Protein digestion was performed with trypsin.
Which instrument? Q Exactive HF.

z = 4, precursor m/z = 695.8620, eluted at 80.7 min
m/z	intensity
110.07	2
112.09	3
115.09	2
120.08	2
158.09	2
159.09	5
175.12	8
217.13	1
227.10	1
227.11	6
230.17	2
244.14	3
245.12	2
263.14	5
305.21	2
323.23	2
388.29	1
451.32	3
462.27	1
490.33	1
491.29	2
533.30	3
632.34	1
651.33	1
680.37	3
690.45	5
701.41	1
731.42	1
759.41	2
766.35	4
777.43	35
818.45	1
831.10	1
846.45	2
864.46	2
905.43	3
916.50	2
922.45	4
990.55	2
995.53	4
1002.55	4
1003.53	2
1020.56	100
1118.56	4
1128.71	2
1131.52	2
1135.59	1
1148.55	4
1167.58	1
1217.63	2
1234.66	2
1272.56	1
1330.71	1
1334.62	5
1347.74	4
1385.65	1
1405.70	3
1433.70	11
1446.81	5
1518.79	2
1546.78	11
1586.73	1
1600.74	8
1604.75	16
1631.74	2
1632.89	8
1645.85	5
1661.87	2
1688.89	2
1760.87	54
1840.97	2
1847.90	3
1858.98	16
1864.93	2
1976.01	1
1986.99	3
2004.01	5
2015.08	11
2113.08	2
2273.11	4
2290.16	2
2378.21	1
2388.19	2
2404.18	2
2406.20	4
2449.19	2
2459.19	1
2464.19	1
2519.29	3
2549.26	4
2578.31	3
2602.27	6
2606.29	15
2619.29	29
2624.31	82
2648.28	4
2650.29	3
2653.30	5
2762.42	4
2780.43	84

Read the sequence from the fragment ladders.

Since the precursor at m/z 695.8620 has charge 4+, its neutral mass is 2779.419 Da.

y series, read from the C-terminus, beginning at water plus a proton (19.018):
y1 175.12: +156.10 = R
y(n) 462.27: +287.15 = a gap that fits M + R (order open)
y(n) 533.30: +71.03 = A
y(n) 680.37: +147.07 = F
y(n) 777.43: +97.06 = P
y(n) 1020.56: +243.13 = a gap that fits R + S (order open)
y(n) 1135.59: +115.03 = D
y(n) 1234.66: +99.07 = V
y(n) 1347.74: +113.08 = L/I
y(n) 1446.81: +99.07 = V
y(n) 1632.89: +186.08 = W
y(n) 1858.98: +226.09 = a gap that fits E + P (order open)
y(n) 2015.08: +156.10 = R
y(n) 2290.16: +275.08 = a gap that fits M(+15.99) + Q (order open)
Subtract the last y ion from the whole peptide (MH+): 490.27 = W with the terminal +304.21

b ions, from the N-terminus, starting at a proton (1.007):
b1 491.29: +490.28 = W with the terminal +304.21
b2 651.33: +160.04 = C(+57.02)
b3 766.35: +115.02 = D
b4 922.45: +156.10 = R
b6 1148.55: +226.10 = a gap that fits E + P (order open)
b7 1334.62: +186.07 = W
b8 1433.70: +99.08 = V
b9 1546.78: +113.08 = L/I
b10 1645.85: +99.07 = V
b11 1760.87: +115.02 = D
b12 1847.90: +87.03 = S
b13 2004.01: +156.11 = R
b(n) 2406.20: +402.19 = a gap of unknown composition
b(n) 2519.29: +113.09 = L/I
What remains between the final b ion and the whole peptide (MH+, less water)? 243.13 = a gap that fits R + S (order open)

Given the precursor mass, the b ion at 2406.20 and the y ion at 462.27 break bonds that are 87.04 apart: S
Given the precursor mass, the b ion at 2519.29 and the y ion at 175.12 break bonds that are 87.02 apart: S

From these steps alone: (tmtpro)-WC(cam)DR[gap 226.10]WVLVDSRPFASLSR. Each L may be isoleucine.

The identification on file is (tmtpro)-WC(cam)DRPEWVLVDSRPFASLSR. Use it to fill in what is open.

Gap 226.10 -> PE (226.095)
Peptide mass: 2779.419 Da (calculated).

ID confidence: firm, 99%
Interpreted peaks: immonium R-NH3 at 112.09, immonium F at 120.08, y1-NH3 at 158.09, immonium W at 159.09, y1 at 175.12, int(PE) at 227.10, y2-H2O at 244.14, y2-NH3 at 245.12, intact tag at 305.21, y4 at 462.27, b1 at 491.29, y5 at 533.30, b2 at 651.33, y6 at 680.37, y7-H2O at 759.41, b3 at 766.35, y7 at 777.43, b4-NH3 at 905.43, y8-NH3 at 916.50, b4 at 922.45, y9-H2O at 1002.55, y9-NH3 at 1003.53, y9 at 1020.56, y10-NH3 at 1118.56, b6-NH3 at 1131.52, y10 at 1135.59, b6 at 1148.55, y11-NH3 at 1217.63, y11 at 1234.66, y12-NH3 at 1330.71, b7 at 1334.62, y12 at 1347.74, a8 at 1405.70, b8 at 1433.70, y13 at 1446.81, a9 at 1518.79, b9 at 1546.78, y14 at 1632.89, b10 at 1645.85, b11 at 1760.87, y16-H2O at 1840.97, b12 at 1847.90, y16 at 1858.98, a13 at 1976.01, b13-NH3 at 1986.99, b13 at 2004.01, y17 at 2015.08, y18-NH3 at 2113.08, y19-NH3 at 2273.11, y19 at 2290.16, a17 at 2378.21, b17-H2O at 2388.19, b17 at 2406.20, b18 at 2519.29, precursor at 2780.43